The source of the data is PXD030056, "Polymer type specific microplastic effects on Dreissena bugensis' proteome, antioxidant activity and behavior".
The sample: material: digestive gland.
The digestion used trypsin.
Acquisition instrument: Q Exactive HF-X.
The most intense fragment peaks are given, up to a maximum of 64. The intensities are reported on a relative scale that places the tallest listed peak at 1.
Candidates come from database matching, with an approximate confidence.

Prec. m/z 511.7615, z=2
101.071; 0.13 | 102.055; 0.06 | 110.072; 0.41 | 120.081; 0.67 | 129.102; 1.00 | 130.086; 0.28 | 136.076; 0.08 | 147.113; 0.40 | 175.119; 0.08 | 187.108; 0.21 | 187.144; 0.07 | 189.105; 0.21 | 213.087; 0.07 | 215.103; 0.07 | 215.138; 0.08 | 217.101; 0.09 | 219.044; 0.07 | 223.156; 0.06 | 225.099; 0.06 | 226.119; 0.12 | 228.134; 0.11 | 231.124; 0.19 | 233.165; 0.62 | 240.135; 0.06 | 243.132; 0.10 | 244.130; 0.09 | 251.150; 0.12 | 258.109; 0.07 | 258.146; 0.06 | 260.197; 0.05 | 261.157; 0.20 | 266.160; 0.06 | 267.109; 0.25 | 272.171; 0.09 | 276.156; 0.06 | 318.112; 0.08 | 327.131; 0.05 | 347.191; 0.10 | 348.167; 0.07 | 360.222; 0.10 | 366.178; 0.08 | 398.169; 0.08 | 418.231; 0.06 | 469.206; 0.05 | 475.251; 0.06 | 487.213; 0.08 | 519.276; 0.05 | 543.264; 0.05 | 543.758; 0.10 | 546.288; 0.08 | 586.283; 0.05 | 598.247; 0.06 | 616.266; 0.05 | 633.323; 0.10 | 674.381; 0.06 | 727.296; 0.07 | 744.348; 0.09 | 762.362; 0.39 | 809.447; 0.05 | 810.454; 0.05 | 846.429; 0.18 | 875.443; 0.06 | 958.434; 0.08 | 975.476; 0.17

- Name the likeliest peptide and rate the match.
  FIENTAAEK (99%)

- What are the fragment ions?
  imm. E = 102.06; imm. F = 120.08; y(1)-18 = 129.10; y(1)-17 = 130.09; y(1) = 147.11; int TAA-18 = 226.12; a(2) = 233.17; int TAA = 244.13; y(2)-18 = 258.15; b(2) = 261.16; y(2) = 276.16; y(3) = 347.19; y(4) = 418.23; b(4)-17 = 487.21; y(5) = 519.28; y(6) = 633.32; y(7)-18 = 744.35; y(7) = 762.36; y(8) = 875.44